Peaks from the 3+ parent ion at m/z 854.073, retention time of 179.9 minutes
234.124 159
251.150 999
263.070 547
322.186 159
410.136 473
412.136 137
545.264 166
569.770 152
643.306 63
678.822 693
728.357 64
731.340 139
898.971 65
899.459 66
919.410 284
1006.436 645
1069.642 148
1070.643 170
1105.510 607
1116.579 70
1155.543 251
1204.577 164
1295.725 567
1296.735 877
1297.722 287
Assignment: LHASSLNYHDFAVVSGMWGPSER
Reliability: probable, 90%
Calculated monoisotopic mass: 2559.1965 Da | Share of listed intensity explained: 55% | Bonds covered: 10 of 22 | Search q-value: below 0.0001 | Taxon: Pseudomonas putida | Observed mass: 2559.197 Da
Annotation:
y5+	545.264
y6+	731.340
y8+	919.410
y9+	1006.436
y10+	1105.510
y11+	1204.577
y21++	1155.543
b2+	251.150
b3+	322.186
b10++	569.770
b11++	643.306
b12++	678.822
b13++	728.357

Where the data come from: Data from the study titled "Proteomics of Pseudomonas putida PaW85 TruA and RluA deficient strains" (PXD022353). Taxonomy: Pseudomonas putida KT2440. Sample conditions: strain: PaW85 (KT2440 isogenic); material: whole cells; genotype: wild type; medium: M9 glucose + casamino acids; time: mid-log phase. enzyme=trypsin. Measurements were performed with LTQ Orbitrap XL as the instrument.